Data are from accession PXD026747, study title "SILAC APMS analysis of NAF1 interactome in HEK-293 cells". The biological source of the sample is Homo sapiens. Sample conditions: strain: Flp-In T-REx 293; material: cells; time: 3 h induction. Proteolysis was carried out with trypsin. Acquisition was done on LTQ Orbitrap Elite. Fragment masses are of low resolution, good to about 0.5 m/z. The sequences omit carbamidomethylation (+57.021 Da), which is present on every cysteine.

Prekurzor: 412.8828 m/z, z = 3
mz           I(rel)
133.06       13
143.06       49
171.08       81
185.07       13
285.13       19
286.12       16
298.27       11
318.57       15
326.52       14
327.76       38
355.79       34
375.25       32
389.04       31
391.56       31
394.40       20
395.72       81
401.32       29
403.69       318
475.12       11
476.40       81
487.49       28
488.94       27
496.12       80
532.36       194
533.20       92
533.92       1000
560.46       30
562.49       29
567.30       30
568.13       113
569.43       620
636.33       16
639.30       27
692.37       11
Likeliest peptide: VADMALHYANK(+4)
Assignment confidence: secure
Formula: C54H81[2H]4N15O16S
Calculated mass: 1235.6270 Da
Precursor mass error: -0.4 ppm
Matched intensity: 59%
Backbone bonds with an ion: 5 of 10
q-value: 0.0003
Taxon: Homo sapiens
Order not shown by the fragments: M4-A5, H7-K11
Interpreted peaks: y9^2 = 533.92; y10^2 = 569.43; b2 = 171.08; y8^2 = 476.40; a2 = 143.06; y6^2 = 375.25; y10-18^2 = 560.46; y5 = 636.33